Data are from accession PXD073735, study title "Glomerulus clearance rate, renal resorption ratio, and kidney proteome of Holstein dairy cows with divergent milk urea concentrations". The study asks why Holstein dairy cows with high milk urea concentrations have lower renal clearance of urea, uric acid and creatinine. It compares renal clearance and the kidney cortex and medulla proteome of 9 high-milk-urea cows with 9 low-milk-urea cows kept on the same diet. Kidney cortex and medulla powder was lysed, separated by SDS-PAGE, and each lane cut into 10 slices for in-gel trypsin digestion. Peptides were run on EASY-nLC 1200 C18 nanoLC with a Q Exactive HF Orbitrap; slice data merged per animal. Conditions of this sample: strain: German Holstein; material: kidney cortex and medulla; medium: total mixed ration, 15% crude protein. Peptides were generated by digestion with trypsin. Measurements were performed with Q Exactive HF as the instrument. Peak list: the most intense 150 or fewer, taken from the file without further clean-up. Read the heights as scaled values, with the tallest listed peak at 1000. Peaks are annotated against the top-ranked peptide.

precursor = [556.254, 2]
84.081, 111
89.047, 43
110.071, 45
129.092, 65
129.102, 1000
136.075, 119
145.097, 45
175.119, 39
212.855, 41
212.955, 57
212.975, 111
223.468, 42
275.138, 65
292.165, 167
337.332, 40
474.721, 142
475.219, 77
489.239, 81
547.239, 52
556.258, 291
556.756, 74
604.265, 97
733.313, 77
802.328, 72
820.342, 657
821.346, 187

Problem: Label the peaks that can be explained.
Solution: y1 +R = 175.119 | y4 +EAN = 489.239 | y5 +D = 604.265 | y6 +E = 733.313 | y7 +S = 820.342 | y8(2+) +K = 474.721 | b2 +YK = 292.165 | y7-H2O = 802.328 | b2-NH3 = 275.138 | imm. K-NH3 = 84.081 | imm. Y = 136.075 | y8(2+)+i = 475.219 | y7+i = 821.346

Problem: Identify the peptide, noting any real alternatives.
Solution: YKSEDEANR (0.99)

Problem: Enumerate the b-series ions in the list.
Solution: b2.

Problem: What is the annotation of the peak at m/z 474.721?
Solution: m/z 474.721 is assigned as y8(2+), that is, the last 8 residues (KSEDEANR), charge 2+.